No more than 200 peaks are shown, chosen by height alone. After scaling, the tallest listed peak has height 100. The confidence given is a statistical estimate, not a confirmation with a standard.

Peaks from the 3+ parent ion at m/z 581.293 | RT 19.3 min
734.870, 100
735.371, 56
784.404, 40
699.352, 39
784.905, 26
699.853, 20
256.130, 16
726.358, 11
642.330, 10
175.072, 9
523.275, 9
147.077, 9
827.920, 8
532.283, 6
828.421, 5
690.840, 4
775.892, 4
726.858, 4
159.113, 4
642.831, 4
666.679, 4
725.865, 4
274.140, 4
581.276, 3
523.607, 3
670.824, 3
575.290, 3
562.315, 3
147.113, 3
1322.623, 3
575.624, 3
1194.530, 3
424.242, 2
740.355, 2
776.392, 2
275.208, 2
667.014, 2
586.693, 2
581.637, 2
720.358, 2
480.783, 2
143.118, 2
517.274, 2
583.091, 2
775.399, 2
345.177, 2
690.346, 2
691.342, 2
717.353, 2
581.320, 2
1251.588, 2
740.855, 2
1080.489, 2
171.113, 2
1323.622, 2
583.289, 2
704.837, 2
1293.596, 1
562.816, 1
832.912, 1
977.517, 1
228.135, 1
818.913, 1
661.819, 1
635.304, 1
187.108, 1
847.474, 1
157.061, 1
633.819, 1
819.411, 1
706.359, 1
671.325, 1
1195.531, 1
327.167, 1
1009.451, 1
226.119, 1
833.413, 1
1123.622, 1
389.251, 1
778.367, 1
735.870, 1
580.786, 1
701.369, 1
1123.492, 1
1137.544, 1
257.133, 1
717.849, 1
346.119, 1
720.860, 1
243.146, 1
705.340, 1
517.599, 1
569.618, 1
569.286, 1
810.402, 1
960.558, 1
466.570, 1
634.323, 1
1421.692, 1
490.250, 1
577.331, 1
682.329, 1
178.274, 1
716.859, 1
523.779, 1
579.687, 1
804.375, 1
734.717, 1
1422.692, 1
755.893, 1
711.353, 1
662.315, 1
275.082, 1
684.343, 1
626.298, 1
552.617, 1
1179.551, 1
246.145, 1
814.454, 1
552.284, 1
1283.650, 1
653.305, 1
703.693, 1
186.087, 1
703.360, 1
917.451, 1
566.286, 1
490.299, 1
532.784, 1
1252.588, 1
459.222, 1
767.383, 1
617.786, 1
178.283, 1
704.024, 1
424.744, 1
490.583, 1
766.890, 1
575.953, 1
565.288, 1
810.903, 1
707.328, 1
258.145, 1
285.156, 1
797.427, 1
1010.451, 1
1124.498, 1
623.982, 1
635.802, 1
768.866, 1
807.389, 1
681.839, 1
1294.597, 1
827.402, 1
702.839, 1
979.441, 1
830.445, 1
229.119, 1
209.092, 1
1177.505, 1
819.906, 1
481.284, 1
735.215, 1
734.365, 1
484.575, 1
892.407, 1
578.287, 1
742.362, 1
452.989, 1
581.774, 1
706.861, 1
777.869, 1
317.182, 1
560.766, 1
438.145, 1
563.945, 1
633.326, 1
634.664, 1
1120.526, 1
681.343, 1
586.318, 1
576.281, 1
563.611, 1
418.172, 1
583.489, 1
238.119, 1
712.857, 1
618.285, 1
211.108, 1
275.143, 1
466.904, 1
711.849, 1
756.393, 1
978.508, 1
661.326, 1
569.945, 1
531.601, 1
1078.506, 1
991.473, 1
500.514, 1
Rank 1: SSVANC[Carbamidomethyl]YIRNSTNKK (prob. 99%)
Molecular formula: C71H120N24O25S
Theoretical neutral mass: 1740.8577 Da
Bond coverage: 13 of 14
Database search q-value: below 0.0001
Protein match: E3 ubiquitin-protein ligase TRIM37 (TRIM37, O94972)
Protein positions: 743-757
Organism: Homo sapiens
Stretches of unproven order: R9-N10
Annotation:
m/z 143.12: int. VA-CO
m/z 147.08: a2
m/z 147.11: y1
m/z 157.06: b2-H2O
m/z 159.11: int. SV-CO
m/z 171.11: int. VA
m/z 175.07: b2
m/z 186.09: int. AN
m/z 187.11: int. SV
m/z 243.15: int. NK
m/z 246.15: a3
m/z 256.13: b3-H2O
m/z 257.13: b3-H2O 13C
m/z 258.15: int. SVA
m/z 274.14: b3
m/z 275.08: int. NC[Carbamidomethyl]
m/z 275.14: b3 13C
m/z 275.21: y2
m/z 285.16: int. VAN
m/z 317.18: a4
m/z 327.17: b4-H2O
m/z 345.18: b4
m/z 346.12: int. ANC[Carbamidomethyl]
m/z 389.25: y3
m/z 424.24: y7 2+
m/z 424.74: y7 2+ 13C
m/z 438.15: int. NC[Carbamidomethyl]Y
m/z 459.22: b5
m/z 480.78: y8 2+
m/z 481.28: y8 2+ 13C
m/z 490.25: y12 3+
m/z 490.30: y4
m/z 490.58: y12 3+ 13C
m/z 523.28: y13 3+
m/z 523.61: y13 3+ 13C
m/z 552.28: y14 3+
m/z 552.62: y14 3+ 13C
m/z 562.32: y9 2+
m/z 562.82: y9 2+ 13C
m/z 575.29: precursor-H2O 3+
m/z 575.62: precursor-H2O 3+ 13C
m/z 575.95: precursor-H2O 3+ 13C2
m/z 577.33: y5
m/z 617.79: b11-H2O 2+
m/z 618.29: b11-H2O 2+ 13C
m/z 633.33: y10-H2O 2+
m/z 633.82: y10-NH3 2+
m/z 634.32: y10-NH3 2+ 13C
m/z 642.33: y10 2+
m/z 642.83: y10 2+ 13C
m/z 690.35: y11-H2O 2+
m/z 690.84: y11-NH3 2+
m/z 691.34: y11-NH3 2+ 13C
m/z 699.35: y11 2+
m/z 699.85: y11 2+ 13C
m/z 725.87: y12-H2O 2+
m/z 726.36: y12-NH3 2+
m/z 726.86: y12-NH3 2+ 13C
m/z 734.87: y12 2+
m/z 735.37: y12 2+ 13C
m/z 735.87: y12 2+ 13C2
m/z 775.40: y13-H2O 2+
m/z 775.89: y13-NH3 2+
m/z 776.39: y13-NH3 2+ 13C
m/z 784.40: y13 2+
m/z 784.91: y13 2+ 13C
m/z 818.91: y14-H2O 2+
m/z 819.41: y14-H2O 2+ 13C
m/z 819.91: y14-H2O 2+ 13C2
m/z 827.92: y14 2+
m/z 828.42: y14 2+ 13C
m/z 830.45: y7-NH3
m/z 847.47: y7
m/z 960.56: y8
m/z 1123.62: y9
m/z 1283.65: y10

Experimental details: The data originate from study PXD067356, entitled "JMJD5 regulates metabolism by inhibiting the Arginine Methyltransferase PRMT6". Species listed for the study: Homo sapiens and Mus musculus. Recorded for this sample: genotype: JMJD5 catalytically dead mutant. Protease used: trypsin. For these measurements the instrument was Orbitrap Fusion Lumos and fragmentation was done by HCD.